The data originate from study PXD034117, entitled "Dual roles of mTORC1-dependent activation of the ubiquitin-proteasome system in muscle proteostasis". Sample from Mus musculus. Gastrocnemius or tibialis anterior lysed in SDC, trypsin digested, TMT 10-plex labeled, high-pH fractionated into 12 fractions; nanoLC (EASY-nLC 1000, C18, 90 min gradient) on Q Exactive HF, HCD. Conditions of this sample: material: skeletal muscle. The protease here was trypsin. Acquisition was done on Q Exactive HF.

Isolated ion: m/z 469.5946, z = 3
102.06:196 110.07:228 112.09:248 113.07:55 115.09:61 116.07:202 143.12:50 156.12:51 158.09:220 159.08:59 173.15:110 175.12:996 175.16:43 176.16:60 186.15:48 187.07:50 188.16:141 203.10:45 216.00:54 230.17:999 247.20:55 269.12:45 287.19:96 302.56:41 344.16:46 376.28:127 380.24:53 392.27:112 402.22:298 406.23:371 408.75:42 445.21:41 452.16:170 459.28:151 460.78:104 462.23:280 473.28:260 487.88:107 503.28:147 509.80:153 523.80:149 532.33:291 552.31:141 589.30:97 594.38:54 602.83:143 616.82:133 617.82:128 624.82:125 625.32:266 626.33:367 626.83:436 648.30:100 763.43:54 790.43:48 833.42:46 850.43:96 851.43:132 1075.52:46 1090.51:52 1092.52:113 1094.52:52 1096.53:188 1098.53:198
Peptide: (+229.16)-GDK(+229.16)GETGER
Confidence in the match: 99%
PTMs: a TMT 6/10/11-plex tag on the N-terminus and a TMT 6/10/11-plex tag on K3
Precursor error: +3.7 ppm
Share of listed intensity explained: 43%
From protein: Collagen alpha-1(III) chain (Col3a1, P08121)
Protein positions: 1091-1099
Neutral mass: 1405.762 Da
Peak identities: 230.17 cleaved tag, 175.12 y1, 402.22 b2, 462.23 y4, 473.28 b5²⁺, 112.09 R-NH3 immonium, 158.09 y1-NH3, 102.06 E immonium, 523.80 b6²⁺, 503.28 y7²⁺, 552.31 b7²⁺, 648.30 y6, 287.19 b1, 380.24 b3²⁺, 344.16 y3-NH3, 408.75 b4²⁺, 445.21 y4-NH3